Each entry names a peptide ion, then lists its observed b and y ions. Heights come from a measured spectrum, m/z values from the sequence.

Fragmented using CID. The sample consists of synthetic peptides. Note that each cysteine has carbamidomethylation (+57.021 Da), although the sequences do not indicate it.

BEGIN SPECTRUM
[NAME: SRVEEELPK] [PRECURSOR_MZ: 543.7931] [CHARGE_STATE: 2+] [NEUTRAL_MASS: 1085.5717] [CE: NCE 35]
m/z        Relative % label
================================
244.1656   35         y2
357.2496   12         y3
422.2266   1          y7²⁺
472.2514   8          b4
486.2922   10         y4
601.2940   14         b5
615.3348   4          y5
730.3366   36         b6
744.3774   1          y6
843.4458   100        y7
END SPECTRUM

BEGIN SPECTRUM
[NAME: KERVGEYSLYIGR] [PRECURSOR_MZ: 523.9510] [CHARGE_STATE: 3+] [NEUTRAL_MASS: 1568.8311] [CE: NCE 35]
m/z        Relative % label
================================
173.1159   3          y3²⁺
175.1190   3          y1
232.1404   11         y2
254.6475   4          y4²⁺
285.6715   4          b5²⁺
311.1896   4          y5²⁺
345.2245   30         y3
350.1928   6          b6²⁺
354.7056   2          y6²⁺
414.2459   5          b3
431.7245   14         b7²⁺
436.2372   8          y7²⁺
475.2405   20         b8²⁺
500.7585   2          y8²⁺
508.2878   100        y4
513.3143   13         b4
531.7825   9          b9²⁺
570.3358   14         b5
613.3142   21         b10²⁺
621.3719   34         y5
656.8541   13         y11²⁺
669.8563   9          b11²⁺
698.3670   3          b12²⁺
699.3784   9          b6
708.4039   30         y6
721.3754   47         y12²⁺
862.4418   5          b7
871.4672   6          y7
949.4738   3          b8
1062.5579  2          b9
END SPECTRUM

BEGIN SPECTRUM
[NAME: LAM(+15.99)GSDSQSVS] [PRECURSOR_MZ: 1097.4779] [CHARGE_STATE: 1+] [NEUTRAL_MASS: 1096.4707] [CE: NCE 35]
m/z        Relative % label
================================
389.1853   3          b4
476.2173   2          b5
591.2443   15         b6
622.2679   6          y6
766.3214   3          y8
806.3349   23         b8
893.3669   29         b9
913.3568   13         y9
992.4354   100        b10
END SPECTRUM

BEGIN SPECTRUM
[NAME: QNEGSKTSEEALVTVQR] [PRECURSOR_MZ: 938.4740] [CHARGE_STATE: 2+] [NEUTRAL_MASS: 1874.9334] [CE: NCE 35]
m/z        Relative % label
================================
503.2936   100        y4
602.3621   50         y5
715.4461   25         y6
752.9019   38         y14²⁺
786.4832   38         y7
787.3889   25         b15²⁺
817.4232   25         y15²⁺
832.3795   25         b8
874.4447   100        y16²⁺
915.5258   75         y8
1044.5684  25         y9
1131.6005  75         y10
1232.6481  100        y11
1360.7430  12         y12
1373.6543  12         b13
1504.7965  25         y14
END SPECTRUM

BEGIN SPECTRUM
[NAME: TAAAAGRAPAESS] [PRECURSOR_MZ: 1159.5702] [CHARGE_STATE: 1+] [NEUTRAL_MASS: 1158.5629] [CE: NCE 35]
m/z        Relative % label
================================
386.2034   2          b5
490.2144   7          y5
561.2515   4          y6
599.3260   34         b7
670.3631   18         b8
717.3526   3          y7
774.3741   5          y8
838.4530   7          b10
845.4112   4          y9
916.4483   5          y10
967.4955   100        b11
987.4854   7          y11
1054.5276  27         b12
1058.5225  3          y12
END SPECTRUM

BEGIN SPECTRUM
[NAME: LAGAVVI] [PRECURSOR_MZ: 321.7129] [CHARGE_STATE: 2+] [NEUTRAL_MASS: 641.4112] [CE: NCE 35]
m/z        Relative % label
================================
132.1019   61         y1
185.1284   12         b2
231.1703   15         y2
242.1499   100        b3
313.1870   42         b4
330.2387   2          y3
412.2554   25         b5
458.2973   21         y5
511.3239   88         b6
529.3344   21         y6
END SPECTRUM

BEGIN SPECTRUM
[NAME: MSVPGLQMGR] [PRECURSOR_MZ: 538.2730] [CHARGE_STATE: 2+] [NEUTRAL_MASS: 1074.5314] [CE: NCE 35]
m/z        Relative % label
================================
175.1190   2          y1
219.0798   4          b2
318.1482   10         b3
363.1809   3          y3
379.7025   60         y7²⁺
415.2010   3          b4
429.2367   22         y8²⁺
472.2224   3          b5
491.2395   8          y4
585.3065   2          b6
604.3235   2          y5
661.3450   4          y6
713.3651   1          b7
758.3978   100        y7
857.4662   4          y8
944.4982   3          y9
END SPECTRUM

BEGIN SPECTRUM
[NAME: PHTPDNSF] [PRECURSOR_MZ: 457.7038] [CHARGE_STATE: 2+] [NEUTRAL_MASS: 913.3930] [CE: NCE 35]
m/z        Relative % label
================================
166.0863   92         y1
235.1190   58         b2
253.1183   75         y2
331.6483   17         b6²⁺
336.1666   33         b3
367.1612   42         y3
375.1643   92         b7²⁺
409.1774   8          y7²⁺
548.2463   33         b5
579.2409   50         y5
662.2892   50         b6
680.2886   17         y6
749.3213   100        b7
END SPECTRUM

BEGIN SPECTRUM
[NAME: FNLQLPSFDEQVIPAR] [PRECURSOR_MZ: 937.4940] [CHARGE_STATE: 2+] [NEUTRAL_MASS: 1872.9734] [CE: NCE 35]
m/z        Relative % label
================================
343.2088   18         y3
375.2027   4          b3
456.2929   7          y4
503.2613   4          b4
555.3613   2          y5
616.3453   15         b5
683.4199   2          y6
686.3670   2          y12²⁺
750.3963   2          y13²⁺
806.9383   5          y14²⁺
812.4625   2          y7
927.4894   4          y8
1074.5579  2          y9
1161.5898  2          y10
1258.6426  100        y11
1371.7267  15         y12
1418.6951  6          b12
1499.7853  3          y13
1531.7792  25         b13
END SPECTRUM

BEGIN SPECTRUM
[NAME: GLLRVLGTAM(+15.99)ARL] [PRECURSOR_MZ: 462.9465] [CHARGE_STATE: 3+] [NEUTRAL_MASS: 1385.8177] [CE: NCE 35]
m/z        Relative % label
================================
171.1128   11         b2
253.6414   4          y4²⁺
270.1868   4          b5²⁺
284.1969   2          b3
288.2030   4          y2
289.1600   11         y5²⁺
326.7289   35         b6²⁺
339.6838   7          y6²⁺
355.2396   4          b7²⁺
359.2401   81         y3
368.1945   9          y7²⁺
405.7634   14         b8²⁺
424.7366   5          y8²⁺
440.2980   16         b4
441.2820   54         b9²⁺
506.2755   100        y4
514.7997   7          b10²⁺
539.3664   12         b5
550.3182   2          b11²⁺
552.3214   5          y10²⁺
577.3126   12         y5
608.8633   26         y11²⁺
628.3688   39         b12²⁺
652.4504   25         b6
678.3604   4          y6
709.4719   5          b7
735.3818   14         y7
810.5196   4          b8
END SPECTRUM

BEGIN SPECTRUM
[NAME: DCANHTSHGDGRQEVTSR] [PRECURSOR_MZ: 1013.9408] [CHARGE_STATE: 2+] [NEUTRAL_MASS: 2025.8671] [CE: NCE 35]
m/z        Relative % label
================================
462.2671   6          y4
591.3097   2          y5
598.2038   3          b5
699.2515   2          b6
719.3682   2          y6
783.8720   6          y14²⁺
786.2835   2          b7
832.8452   6          b15²⁺
876.4120   3          y16²⁺
923.3425   1          b8
926.8850   4          b17²⁺
932.4908   74         y8
956.4274   100        y17²⁺
980.3639   10         b9
1047.5178  3          y9
1095.3909  48         b10
1308.5134  1          b12
1565.6146  3          b14
1566.7368  4          y14
1664.6830  2          b15
END SPECTRUM

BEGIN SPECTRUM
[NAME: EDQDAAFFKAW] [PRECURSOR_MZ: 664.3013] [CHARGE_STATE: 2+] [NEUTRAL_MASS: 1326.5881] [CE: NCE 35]
m/z        Relative % label
================================
205.0972   24         y1
245.0768   2          b2
276.1343   44         y2
349.6867   1          y5²⁺
373.1354   4          b3
404.2292   73         y3
420.7238   1          y7²⁺
478.2372   3          y8²⁺
488.1623   7          b4
526.7378   14         b9²⁺
542.2665   23         y9²⁺
551.2977   83         y4
559.1995   21         b5
562.2563   35         b10²⁺
599.7800   12         y10²⁺
630.2366   31         b6
698.3661   100        y5
769.4032   56         y6
777.3050   25         b7
840.4403   19         y7
924.3734   39         b8
955.4672   15         y8
1052.4684  39         b9
1083.5258  3          y9
1123.5055  62         b10
END SPECTRUM

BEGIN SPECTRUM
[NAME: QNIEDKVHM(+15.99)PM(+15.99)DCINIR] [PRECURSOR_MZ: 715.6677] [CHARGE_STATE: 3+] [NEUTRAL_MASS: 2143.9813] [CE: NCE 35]
m/z        Relative % label
================================
485.2354   8          b4
515.3300   23         y4
517.7415   100        y8²⁺
556.2637   8          b9²⁺
591.2592   62         y9²⁺
600.2624   8          b5
659.7887   31         y10²⁺
675.3607   54         y5
678.3077   8          b11²⁺
709.3229   23         y11²⁺
728.3574   15         b6
773.3704   77         y12²⁺
790.3876   15         y6
830.8839   46         y13²⁺
895.4052   54         y14²⁺
951.9471   46         y15²⁺
1034.4757  77         y8
1181.5111  8          y9
END SPECTRUM

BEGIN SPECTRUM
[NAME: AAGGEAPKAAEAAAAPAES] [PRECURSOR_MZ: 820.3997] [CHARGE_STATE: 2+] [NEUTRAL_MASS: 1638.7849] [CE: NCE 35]
m/z        Relative % label
================================
386.1670   1          b5
403.1823   49         y4
457.2041   2          b6
474.2195   13         y5
545.2566   3          y6
548.2751   2          b13²⁺
583.7936   7          b14²⁺
616.2937   3          y7
619.3122   14         b15²⁺
667.8386   3          b16²⁺
687.3308   3          y8
703.3572   5          b17²⁺
749.3626   1          y17²⁺
753.3890   4          b9
767.8784   25         b18²⁺
953.4687   4          b11
1024.5059  6          b12
1095.5430  11         b13
1166.5801  24         b14
1183.5953  5          y13
1237.6172  100        b15
1254.6324  1          y14
END SPECTRUM